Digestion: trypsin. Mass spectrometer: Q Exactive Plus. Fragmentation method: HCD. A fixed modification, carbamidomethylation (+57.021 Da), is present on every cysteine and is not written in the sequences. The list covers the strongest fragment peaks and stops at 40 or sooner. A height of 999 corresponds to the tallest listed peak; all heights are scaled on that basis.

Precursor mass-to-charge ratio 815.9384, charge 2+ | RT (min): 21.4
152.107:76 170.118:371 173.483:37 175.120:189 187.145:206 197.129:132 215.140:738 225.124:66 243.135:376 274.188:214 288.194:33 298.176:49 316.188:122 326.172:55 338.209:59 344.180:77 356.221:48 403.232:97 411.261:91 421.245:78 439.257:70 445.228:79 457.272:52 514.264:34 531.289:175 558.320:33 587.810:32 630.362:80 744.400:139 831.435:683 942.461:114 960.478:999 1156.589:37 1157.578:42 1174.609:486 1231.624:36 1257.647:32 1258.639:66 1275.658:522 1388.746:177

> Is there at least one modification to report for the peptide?
Yes, this peptide carries hydroxyisobutyrylation on K5.

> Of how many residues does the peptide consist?
The peptide is 13 residues long.

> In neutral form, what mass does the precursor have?
A neutral mass of 1629.862 Da follows from (m/z − 1.00728) × 2.

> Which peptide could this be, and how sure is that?
EILTK[+86.0368]ESNVQEVR - probable

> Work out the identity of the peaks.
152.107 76 unknown
170.118 371 unknown
173.483 37 unknown
175.120 189 y1
187.145 206 unknown
197.129 132 unknown
215.140 738 a2
225.124 66 b2-H2O
243.135 376 b2
274.188 214 y2
288.194 33 int. TK[+86.0368]-CO
298.176 49 int. TK[+86.0368]-H2O
316.188 122 int. TK[+86.0368]
326.172 55 int. K[+86.0368]E-H2O
338.209 59 b3-H2O
344.180 77 int. K[+86.0368]E
356.221 48 b3
403.232 97 y3
411.261 91 unknown
421.245 78 unknown
439.257 70 b4-H2O
445.228 79 int. TK[+86.0368]E
457.272 52 b4
514.264 34 y4-NH3
531.289 175 y4
558.320 33 unknown
587.810 32 y9++
630.362 80 y5
744.400 139 y6
831.435 683 y7
942.461 114 y8-H2O
960.478 999 y8
1156.589 37 unknown
1157.578 42 y9-NH3
1174.609 486 y9
1231.624 36 unknown
1257.647 32 y10-H2O
1258.639 66 y10-NH3
1275.658 522 y10
1388.746 177 y11

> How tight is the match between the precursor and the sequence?
Theoretical m/z = 815.9360, thus error = +3.0 ppm.